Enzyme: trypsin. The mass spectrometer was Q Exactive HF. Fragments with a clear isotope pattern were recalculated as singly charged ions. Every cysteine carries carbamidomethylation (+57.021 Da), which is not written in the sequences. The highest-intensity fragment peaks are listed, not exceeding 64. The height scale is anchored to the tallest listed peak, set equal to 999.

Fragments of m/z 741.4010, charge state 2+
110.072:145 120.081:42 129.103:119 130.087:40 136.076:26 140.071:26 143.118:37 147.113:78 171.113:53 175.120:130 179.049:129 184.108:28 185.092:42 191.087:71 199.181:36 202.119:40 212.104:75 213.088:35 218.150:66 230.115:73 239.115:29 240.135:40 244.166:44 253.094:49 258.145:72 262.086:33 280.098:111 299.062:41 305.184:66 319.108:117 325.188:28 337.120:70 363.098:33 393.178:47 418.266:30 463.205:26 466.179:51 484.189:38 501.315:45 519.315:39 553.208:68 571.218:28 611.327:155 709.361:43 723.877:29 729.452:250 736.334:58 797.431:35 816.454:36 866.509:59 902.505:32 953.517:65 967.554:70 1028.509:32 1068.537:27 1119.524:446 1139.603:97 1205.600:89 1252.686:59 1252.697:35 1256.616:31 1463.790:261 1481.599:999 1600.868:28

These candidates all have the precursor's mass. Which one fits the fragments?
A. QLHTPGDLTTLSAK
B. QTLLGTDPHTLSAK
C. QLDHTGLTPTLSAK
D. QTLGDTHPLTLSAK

(D)

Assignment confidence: 99%
Fragment matches: 110.07: immonium H, 129.10: y1-H2O, 130.09: y1-NH3, 147.11: y1, 202.12: a2, 212.10: b2-H2O, 213.09: b2-NH3, 218.15: y2, 230.12: b2, 305.18: y3, 325.19: b3-H2O, 418.27: y4, 519.32: y5, 729.45: y7, 736.33: b7-NH3, 866.51: y8, 967.55: y9, 1139.60: y11, 1252.69: y12